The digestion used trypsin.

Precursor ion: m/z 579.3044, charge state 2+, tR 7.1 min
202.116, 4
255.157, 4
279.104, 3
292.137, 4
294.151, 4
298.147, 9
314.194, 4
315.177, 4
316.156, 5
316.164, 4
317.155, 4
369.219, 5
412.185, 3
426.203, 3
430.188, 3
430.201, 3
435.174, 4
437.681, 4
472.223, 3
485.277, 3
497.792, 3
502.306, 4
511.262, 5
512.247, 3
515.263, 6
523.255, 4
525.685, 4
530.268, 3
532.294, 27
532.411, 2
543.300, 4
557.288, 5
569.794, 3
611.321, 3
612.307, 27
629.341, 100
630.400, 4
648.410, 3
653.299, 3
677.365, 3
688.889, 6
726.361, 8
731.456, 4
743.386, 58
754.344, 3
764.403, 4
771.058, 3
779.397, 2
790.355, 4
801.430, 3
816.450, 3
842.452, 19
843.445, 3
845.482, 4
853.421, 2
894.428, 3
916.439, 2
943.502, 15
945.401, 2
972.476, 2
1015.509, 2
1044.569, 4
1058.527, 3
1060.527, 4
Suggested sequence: VDTVNPPYPR
Conf.: confident
PTMs: none
Chemical formula: C52H80N14O16
Theoretical neutral mass: 1156.5877 Da
Intensity explained: 60%
Cleavages seen: 6 of 9
Observed mass: 1156.594 Da
Order taken from the database: P7-R10
Labelled peaks: 315.177 -> y5 2+; 316.156 -> b3; 472.223 -> int. NPPY; 515.263 -> y4-NH3; 532.294 -> y4; 612.307 -> y5-NH3; 629.341 -> y5; 726.361 -> y6-NH3; 743.386 -> y6; 842.452 -> y7; 943.502 -> y8; 1058.527 -> y9